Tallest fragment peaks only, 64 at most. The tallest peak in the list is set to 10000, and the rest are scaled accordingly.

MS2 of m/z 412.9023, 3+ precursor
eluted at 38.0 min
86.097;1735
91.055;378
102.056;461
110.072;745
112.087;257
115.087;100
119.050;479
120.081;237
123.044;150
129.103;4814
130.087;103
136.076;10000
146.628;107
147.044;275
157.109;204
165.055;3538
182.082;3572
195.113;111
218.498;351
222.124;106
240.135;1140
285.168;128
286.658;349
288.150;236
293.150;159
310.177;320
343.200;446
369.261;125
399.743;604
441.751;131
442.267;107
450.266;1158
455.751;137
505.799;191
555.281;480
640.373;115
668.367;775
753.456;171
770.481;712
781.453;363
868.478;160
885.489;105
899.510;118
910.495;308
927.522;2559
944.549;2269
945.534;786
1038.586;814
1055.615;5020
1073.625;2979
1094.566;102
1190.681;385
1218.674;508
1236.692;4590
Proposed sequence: RMQRLIEKY (0.99)
Modified residues: none | Chemical formula: C54H93N17O14S | Theoretical neutral mass: 1235.6809 Da | Error: +3.4 ppm | Matched intensity: 59% | Bond coverage: 6 of 8 | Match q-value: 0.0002 | Protein match: Holliday junction recognition protein (HJURP, Q8NCD3) | Measured neutral mass: 1235.685 Da
Fragment assignments:
- immonium L/I, 86.097
- immonium E, 102.056
- immonium R-NH3, 112.087
- immonium Y, 136.076
- y1, 182.082
- internal QR, 285.168
- b4^2+, 286.658
- b2, 288.150
- y2-NH3, 293.150
- y2, 310.177
- b5^2+, 343.200
- b6^2+, 399.743
- b7-NH3^2+, 455.751
- b4-NH3, 555.281
- b5-NH3, 668.367
- b6-NH3, 781.453
- b7-NH3, 910.495
- b7, 927.522
- b8-NH3, 1038.586
- b8, 1055.615
- p, 1236.692

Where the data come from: Species of origin: Homo sapiens. Conditions of this sample: extract: MHC class I immunoprecipitated peptides. The experiment did not involve protease digestion of the sample. Mass spectrometer used: orbitrap.